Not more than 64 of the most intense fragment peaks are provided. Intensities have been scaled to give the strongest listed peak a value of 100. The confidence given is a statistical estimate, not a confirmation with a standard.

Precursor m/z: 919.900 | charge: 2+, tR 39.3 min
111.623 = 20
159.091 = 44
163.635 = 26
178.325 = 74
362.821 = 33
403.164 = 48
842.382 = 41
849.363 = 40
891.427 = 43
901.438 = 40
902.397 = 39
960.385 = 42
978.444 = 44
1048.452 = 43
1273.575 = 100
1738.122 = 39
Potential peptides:
1) SEWYGPAAQGSDGEAGTR (confidence 0.60)
Observed mass: 1837.785 Da
Peak labels: 849.363: y9 | 1048.452: y11 | 1273.575: y14 | 403.164: b3 | 960.385: y10-NH3 | 159.091: Imm-W

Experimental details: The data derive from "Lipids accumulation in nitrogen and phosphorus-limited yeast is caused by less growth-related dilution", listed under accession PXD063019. The study's record names Yarrowia lipolytica and Rhodotorula toruloides. Experimental condition: strain: IFO0880; material: cells; method: label-free data-dependent acquisition, Orbitrap Fusion Lumos. Digestion of the proteins employed trypsin. The peptide ions were fragmented by HCD.